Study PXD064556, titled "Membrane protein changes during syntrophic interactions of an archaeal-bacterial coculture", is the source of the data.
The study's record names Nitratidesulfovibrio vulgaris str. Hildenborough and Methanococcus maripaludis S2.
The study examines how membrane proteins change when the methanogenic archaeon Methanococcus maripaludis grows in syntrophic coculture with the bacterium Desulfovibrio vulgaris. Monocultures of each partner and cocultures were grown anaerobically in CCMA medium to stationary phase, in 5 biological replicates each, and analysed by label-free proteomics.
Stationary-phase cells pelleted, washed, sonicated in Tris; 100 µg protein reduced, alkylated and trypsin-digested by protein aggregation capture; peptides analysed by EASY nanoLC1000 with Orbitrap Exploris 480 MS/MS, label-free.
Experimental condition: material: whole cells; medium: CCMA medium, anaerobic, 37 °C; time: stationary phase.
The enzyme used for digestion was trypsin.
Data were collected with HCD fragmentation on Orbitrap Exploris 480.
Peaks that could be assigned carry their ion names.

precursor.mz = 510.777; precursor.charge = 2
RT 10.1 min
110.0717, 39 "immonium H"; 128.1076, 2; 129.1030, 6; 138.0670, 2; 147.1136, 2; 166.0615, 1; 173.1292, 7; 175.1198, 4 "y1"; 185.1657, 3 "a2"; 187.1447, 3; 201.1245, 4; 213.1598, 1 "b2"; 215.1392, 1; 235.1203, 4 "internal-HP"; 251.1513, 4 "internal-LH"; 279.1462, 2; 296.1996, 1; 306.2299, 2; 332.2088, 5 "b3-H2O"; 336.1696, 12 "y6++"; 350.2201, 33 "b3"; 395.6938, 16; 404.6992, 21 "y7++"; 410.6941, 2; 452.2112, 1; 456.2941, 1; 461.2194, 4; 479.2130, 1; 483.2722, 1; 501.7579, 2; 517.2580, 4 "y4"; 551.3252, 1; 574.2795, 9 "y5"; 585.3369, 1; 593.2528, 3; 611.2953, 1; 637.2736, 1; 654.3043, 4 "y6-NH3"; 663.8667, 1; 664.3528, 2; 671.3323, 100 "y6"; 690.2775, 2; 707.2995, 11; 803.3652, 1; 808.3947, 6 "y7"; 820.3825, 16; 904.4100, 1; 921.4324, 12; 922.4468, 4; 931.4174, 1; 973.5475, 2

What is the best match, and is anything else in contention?
VLHPGPMNR - firm, 99%
Likely co-fragmented peptide: STQDKPYKEIAPR (3+), giving y4 = 456.29, y5 = 585.34, b7 = 820.38, y8 = 973.55